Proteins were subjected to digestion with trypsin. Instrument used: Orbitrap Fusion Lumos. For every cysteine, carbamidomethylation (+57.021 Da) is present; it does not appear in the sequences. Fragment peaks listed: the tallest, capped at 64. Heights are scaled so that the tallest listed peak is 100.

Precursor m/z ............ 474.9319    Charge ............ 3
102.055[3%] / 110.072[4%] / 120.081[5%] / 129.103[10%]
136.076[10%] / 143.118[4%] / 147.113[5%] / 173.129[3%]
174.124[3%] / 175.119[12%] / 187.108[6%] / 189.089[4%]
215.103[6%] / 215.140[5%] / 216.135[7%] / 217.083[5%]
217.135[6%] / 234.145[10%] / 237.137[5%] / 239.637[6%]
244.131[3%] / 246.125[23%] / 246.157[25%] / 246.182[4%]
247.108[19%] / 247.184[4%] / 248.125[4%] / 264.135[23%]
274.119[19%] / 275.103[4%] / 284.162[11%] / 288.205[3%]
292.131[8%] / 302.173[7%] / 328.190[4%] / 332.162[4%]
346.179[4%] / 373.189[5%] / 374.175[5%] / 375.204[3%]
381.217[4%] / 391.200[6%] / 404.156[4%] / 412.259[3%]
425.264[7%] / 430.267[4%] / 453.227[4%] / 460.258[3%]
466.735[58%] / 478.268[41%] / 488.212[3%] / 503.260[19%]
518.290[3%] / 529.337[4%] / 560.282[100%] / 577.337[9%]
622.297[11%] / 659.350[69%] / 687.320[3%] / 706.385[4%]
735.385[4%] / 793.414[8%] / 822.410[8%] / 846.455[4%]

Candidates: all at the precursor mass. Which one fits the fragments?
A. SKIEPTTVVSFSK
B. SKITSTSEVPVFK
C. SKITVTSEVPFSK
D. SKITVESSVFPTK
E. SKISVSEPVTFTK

Answer: C
Count the b and y ions that match: 6 for A, 3 for B, 12 for C, 4 for D and 2 for E.

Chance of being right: 99%
Interpreted peaks:
imm. E	102.055
imm. F	120.081
y(1)-18	129.103
y(1)	147.113
b(2)	216.135
y(2)	234.145
y(4)^2	239.637
y(3)	381.217
b(4)-18	412.259
b(4)	430.267
y(4)-18	460.258
y(4)	478.268
b(5)	529.337
y(5)	577.337
y(6)	706.385
y(7)	793.414
b(8)	846.455